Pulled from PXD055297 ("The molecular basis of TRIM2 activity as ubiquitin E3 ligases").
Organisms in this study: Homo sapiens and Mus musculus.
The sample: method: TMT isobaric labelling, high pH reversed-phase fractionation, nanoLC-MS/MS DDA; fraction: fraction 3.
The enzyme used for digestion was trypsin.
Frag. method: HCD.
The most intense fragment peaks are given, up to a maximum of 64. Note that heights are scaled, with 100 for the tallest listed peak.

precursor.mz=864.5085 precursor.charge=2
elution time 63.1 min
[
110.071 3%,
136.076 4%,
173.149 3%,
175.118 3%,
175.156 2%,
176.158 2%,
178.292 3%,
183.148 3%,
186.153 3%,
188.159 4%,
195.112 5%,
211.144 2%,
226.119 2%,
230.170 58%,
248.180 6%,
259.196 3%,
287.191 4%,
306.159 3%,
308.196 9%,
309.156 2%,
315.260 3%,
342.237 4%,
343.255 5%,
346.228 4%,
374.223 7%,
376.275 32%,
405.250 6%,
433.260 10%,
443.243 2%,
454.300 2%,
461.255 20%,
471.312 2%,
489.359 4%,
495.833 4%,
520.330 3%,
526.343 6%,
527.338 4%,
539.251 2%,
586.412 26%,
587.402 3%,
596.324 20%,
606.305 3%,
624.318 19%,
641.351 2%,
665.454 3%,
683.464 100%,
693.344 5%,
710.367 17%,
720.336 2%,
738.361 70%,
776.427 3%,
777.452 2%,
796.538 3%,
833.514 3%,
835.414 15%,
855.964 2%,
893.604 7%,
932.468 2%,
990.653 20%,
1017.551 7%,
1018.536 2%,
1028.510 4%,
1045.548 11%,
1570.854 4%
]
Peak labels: Y immonium = 136.076, internal-PL-CO = 183.148, internal-PP = 195.112, internal-PL = 211.144, whole tag = 230.170, a1+ = 259.196, b1+ = 287.191, internal-PPL = 308.196, internal-NPP = 309.156, a2+ = 346.228, b2+ = 374.223, y1+ = 376.275, internal-PPLP = 405.250, a3+ = 433.260, b3-H2O+ = 443.243, b3+ = 461.255, y2+ = 489.359, y7++ = 495.833, y3+ = 586.412, a4+ = 596.324, b4-H2O+ = 606.305, b4+ = 624.318, y4-H2O+ = 665.454, y4+ = 683.464, a5+ = 710.367, b5+ = 738.361, b6+ = 835.414, y6+ = 893.604, b7+ = 932.468, y7+ = 990.653, a8+ = 1017.551, b8+ = 1045.548
Proposed peptides:
* (tmt)-GSSYNPPLPPLK(tmt) (high, 99%)
Elemental formula: C75[13C]8H132N16[15N]2O21 | Calculated monoisotopic mass: 1727.0024 Da | Bond coverage: 11 of 11 | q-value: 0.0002 | Precursor neutral mass: 1727.002 Da | Order not shown by the fragments: none